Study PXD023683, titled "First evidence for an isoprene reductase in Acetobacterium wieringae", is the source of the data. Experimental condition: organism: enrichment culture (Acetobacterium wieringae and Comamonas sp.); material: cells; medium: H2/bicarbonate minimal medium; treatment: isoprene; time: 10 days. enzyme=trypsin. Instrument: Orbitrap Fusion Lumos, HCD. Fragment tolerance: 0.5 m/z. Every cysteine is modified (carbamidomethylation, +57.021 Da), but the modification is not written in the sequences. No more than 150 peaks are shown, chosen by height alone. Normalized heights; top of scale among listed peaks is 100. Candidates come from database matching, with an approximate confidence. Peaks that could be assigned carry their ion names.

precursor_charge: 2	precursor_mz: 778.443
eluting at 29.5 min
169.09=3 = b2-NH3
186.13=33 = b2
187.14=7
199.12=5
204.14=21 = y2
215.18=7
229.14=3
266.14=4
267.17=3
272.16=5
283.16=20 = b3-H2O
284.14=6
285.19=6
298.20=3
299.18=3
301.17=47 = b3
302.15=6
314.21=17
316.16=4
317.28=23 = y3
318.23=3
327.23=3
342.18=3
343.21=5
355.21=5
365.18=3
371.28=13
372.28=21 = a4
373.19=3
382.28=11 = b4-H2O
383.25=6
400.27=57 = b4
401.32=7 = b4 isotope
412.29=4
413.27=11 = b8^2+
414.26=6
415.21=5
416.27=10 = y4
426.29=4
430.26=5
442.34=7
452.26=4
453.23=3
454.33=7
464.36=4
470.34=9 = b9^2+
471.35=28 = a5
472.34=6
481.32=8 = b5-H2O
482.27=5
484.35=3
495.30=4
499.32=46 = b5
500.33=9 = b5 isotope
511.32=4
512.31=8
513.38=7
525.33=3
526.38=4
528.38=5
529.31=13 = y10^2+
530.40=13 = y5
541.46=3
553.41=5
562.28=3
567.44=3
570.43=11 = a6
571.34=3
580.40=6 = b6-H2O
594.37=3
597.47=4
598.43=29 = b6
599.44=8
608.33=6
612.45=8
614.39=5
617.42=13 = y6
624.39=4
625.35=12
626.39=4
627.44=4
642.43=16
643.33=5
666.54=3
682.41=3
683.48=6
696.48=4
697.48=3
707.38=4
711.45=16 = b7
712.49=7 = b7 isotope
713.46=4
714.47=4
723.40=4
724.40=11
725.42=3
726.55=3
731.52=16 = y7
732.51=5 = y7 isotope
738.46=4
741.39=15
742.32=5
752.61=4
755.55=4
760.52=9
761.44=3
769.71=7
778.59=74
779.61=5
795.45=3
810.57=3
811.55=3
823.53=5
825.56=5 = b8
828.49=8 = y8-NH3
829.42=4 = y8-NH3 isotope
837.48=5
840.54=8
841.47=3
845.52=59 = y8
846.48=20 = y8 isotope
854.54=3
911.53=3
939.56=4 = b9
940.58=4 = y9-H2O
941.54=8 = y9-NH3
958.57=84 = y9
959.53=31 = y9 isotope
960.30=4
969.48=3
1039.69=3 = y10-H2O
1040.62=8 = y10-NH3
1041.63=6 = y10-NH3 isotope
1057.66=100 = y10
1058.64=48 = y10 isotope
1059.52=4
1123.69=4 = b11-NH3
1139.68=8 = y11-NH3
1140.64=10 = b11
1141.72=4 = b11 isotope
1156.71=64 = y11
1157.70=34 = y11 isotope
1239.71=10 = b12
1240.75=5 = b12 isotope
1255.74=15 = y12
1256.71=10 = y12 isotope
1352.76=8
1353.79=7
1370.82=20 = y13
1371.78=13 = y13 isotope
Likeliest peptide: GKDVVVINNSNVLGK [very high, 99%]
PTMs: none
Chemical formula: C67H118N20O22
Calculated mass: 1554.8730 Da
Explained intensity: 66%
Order not shown by the fragments: G1-K2, G14-K15